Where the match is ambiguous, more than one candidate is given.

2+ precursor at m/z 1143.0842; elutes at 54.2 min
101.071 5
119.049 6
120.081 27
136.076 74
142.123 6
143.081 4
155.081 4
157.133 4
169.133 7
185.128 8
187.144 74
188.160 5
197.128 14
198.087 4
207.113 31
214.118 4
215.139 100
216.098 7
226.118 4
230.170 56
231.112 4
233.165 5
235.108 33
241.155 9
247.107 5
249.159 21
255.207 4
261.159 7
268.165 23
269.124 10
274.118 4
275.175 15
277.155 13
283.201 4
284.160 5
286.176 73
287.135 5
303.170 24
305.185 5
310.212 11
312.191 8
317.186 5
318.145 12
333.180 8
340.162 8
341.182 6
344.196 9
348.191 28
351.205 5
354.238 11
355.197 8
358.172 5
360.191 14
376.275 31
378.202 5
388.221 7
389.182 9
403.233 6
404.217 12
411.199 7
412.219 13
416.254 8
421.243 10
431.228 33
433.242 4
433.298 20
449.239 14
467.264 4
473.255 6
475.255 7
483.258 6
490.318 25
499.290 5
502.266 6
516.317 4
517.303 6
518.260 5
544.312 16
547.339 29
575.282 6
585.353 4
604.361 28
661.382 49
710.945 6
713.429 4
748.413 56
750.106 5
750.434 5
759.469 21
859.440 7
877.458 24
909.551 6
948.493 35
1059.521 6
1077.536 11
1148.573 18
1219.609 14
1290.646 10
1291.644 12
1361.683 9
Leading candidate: TLAYLFSGAAAAAEAESGGGGGK[TMT6plex]
ID confidence: secure
Next best: n/a
Monoisotopic mass: 2284.1538 Da
Organism: Mus musculus
Assigned peaks:
215.139 → b2
136.076 → imm(Y)
187.144 → a2
286.176 → b3
230.170 → cleaved tag
748.413 → y7
661.382 → y6
948.493 → y9
431.228 → b4-H2O
235.108 → int AY
207.113 → int AY-CO
376.275 → y1
547.339 → y4
348.191 → int LAY
604.361 → y5
120.081 → imm(F)
490.318 → y3
877.458 → y8
268.165 → b3-H2O
249.159 → int YL-CO
433.298 → y2
1148.573 → y11
544.312 → b5-H2O
1219.609 → y12
449.239 → b4
197.128 → b2-H2O
277.155 → int YL
1291.644 → y13 iso1
1077.536 → y10
421.243 → a4
1290.646 → y13
1361.683 → y14
185.128 → int LA
859.440 → y8-H2O
216.098 → int SGA
261.159 → int LF
1059.521 → y10-H2O
287.135 → int SGAA
233.165 → int LF-CO
143.081 → int AA
214.118 → int AAA
198.087 → int SGA-H2O
157.133 → int LA-CO

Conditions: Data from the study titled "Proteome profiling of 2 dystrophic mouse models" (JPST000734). The origin of the sample is Mus musculus. Experimental condition: strain: C57BL/6 background; material: tibialis anterior muscle; health: mixed: healthy and Duchenne muscular dystrophy models; multiplexed genotypes: wild type, mdx, mdx52 (3 mice each); fraction: IEF fraction 57. Protease: trypsin. Fragment spectra were generated by HCD and measured on Q Exactive.